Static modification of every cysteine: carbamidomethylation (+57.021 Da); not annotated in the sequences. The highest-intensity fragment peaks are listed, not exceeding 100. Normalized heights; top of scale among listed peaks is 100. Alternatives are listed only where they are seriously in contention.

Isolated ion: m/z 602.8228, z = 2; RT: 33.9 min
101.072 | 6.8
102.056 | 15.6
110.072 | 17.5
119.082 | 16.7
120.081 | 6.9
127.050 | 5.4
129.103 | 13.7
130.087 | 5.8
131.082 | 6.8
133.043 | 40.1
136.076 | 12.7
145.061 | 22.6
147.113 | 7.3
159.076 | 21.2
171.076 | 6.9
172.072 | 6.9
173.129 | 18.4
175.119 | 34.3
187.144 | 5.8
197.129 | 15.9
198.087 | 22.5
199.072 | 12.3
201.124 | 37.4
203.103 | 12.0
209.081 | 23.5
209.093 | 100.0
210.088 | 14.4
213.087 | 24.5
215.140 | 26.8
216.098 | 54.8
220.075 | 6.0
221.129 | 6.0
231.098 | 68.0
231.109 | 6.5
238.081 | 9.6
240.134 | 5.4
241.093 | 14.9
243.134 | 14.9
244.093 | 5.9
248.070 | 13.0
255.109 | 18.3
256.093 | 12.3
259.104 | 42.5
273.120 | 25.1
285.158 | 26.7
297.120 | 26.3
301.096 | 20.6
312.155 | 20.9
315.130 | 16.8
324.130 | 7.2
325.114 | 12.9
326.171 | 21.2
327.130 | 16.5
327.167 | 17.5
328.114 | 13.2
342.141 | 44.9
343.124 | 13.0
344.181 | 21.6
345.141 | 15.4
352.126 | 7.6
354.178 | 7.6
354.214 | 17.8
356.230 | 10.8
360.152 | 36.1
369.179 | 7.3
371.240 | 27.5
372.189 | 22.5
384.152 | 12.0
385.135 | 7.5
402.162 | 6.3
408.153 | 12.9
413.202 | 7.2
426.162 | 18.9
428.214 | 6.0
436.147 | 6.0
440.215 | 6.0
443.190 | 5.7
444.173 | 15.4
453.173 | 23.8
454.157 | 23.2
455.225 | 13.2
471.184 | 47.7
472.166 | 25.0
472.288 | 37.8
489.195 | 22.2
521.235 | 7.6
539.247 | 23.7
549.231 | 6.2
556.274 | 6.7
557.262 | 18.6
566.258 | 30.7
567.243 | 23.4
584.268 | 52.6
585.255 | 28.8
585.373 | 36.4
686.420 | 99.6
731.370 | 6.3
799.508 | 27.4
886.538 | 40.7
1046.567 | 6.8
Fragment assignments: y1 +R (175.119) | y3 +PV (371.240) | y4 +T (472.288) | y5 +L (585.373) | y6 +T (686.420) | y7 +I (799.508) | y8 +S (886.538) | y9 +C (1046.567) | b2 +AS (159.076) | y3-NH3 (354.214) | b3-H2O (301.096) | a2 (131.082) | immonium C(cam) (133.043)
Hits: {"ASCSITLTPVR": 0.99}
Modifications: only the fixed ones
Formula: C50H89N15O17S
Precursor mass error: +2.4 ppm
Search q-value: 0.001
Precursor neutral mass: 1203.631 Da
Residues whose order the peaks leave open: A1-S2, P9-V10

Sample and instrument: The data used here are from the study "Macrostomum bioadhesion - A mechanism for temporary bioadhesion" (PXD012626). Sample species: Macrostomum lignano. Conditions of this sample: strain: DV1; material: tail tissue; extract: deglycosylated. Protease: trypsin. The instrument in this experiment was Q Exactive; ions were fragmented by HCD.